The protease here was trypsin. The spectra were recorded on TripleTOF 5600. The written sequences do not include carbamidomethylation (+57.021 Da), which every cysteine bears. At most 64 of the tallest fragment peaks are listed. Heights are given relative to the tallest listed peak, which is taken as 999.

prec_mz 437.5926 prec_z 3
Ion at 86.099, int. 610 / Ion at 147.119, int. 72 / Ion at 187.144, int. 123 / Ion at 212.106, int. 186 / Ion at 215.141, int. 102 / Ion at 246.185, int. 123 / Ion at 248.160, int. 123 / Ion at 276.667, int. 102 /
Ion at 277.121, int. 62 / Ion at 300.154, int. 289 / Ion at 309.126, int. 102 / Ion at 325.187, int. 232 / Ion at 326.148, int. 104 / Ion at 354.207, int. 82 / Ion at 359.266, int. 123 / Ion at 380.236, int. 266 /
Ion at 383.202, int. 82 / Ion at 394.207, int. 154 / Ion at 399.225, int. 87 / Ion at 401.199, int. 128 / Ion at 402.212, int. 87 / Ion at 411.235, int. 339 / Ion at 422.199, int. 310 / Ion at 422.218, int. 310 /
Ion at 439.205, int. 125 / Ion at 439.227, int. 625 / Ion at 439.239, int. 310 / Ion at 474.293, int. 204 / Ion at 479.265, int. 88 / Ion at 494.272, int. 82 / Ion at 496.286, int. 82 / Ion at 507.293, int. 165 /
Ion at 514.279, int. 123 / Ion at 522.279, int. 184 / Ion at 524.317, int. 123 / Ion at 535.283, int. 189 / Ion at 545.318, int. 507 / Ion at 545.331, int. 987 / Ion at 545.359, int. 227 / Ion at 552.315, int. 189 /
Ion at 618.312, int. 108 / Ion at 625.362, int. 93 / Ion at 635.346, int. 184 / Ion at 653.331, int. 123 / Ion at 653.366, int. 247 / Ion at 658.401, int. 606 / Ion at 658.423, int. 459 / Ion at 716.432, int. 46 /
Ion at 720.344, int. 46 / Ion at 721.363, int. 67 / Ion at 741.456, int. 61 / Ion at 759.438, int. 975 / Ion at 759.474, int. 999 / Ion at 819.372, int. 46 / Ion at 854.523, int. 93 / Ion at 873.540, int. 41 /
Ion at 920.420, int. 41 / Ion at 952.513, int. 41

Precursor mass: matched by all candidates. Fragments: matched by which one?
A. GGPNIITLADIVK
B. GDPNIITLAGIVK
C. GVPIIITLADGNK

(A)

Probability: 0.99
Labelled peaks:
mz,ion
86.099,imm(L/I)
187.144,int(IT-CO)
212.106,b3
215.141,int(IT)
246.185,y2
309.126,b4-NH3
325.187,int(PNI)
326.148,b4
359.266,y3
380.236,y7 2+
399.225,int(ADIV)
411.235,a5
422.199,b5-NH3
439.227,b5
474.293,y4
535.283,b6-NH3
545.331,y5
552.315,b6
635.346,b7-H2O
653.366,b7
658.423,y6
741.456,y7-H2O
759.474,y7
854.523,y8-H2O
952.513,b10